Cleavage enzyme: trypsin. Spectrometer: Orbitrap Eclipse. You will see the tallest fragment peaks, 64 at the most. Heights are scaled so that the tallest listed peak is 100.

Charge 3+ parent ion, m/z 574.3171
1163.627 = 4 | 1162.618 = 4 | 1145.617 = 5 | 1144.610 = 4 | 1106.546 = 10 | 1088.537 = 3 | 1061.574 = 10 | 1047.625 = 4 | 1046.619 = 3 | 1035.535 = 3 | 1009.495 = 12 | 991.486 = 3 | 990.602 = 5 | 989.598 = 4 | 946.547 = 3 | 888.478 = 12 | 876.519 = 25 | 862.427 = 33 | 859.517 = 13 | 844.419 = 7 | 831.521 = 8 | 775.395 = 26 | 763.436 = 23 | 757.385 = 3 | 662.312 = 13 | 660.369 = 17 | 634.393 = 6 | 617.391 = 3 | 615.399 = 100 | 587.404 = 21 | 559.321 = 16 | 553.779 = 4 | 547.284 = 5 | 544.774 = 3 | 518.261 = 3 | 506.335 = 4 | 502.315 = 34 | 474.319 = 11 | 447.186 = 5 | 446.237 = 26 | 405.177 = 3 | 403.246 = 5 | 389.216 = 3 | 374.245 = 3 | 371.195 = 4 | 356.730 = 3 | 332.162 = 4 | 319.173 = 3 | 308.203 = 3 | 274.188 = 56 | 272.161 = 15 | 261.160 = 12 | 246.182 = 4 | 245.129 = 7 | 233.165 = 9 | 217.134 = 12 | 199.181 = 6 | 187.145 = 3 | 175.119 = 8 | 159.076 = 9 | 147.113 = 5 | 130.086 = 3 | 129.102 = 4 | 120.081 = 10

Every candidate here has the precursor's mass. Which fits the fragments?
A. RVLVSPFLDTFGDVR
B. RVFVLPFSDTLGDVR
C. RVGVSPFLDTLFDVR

Choice B (RVFVLPFSDTLGDVR). Number of matched b and y ions: 4 for A, 20 for B and 3 for C.

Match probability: 99%
Ion assignments: y1 +R (175.119); y2 +V (274.188); y3 +D (389.216); y4 +G (446.237); y5 +L (559.321); y6 +T (660.369); y7 +D (775.395); y8 +S (862.427); y9 +F (1009.495); y10 +P (1106.546); y10++ (553.779); b3 +RVF (403.246); b4 +V (502.315); b5 +L (615.399); b5++ (308.203); b6++ +P (356.730); b7 +F (859.517); b8 +S (946.547); b9 +D (1061.574); b10 +T (1162.618); y7-H2O (757.385); y8-H2O (844.419); y9-H2O (991.486); y10-H2O (1088.537); y10-H2O++ (544.774); b2-NH3++ (120.081); b10-H2O (1144.610); a4 (474.319); a5 (587.404); a7 (831.521); int(PF-CO) (217.134); int(PF) (245.129); int(PFS) (332.162); int(PFSD) (447.186); b10-H2O M+1 (1145.617); b10 M+1 (1163.627)
Another precursor seems to contribute: TGLLEQFLVK (2+), giving y1 (147.113); b2 (159.076); y2 (246.182); b3 (272.161); y4 (506.335); y5 (634.393); y6 (763.436); y7 (876.519); y8 (989.598); y9 (1046.619)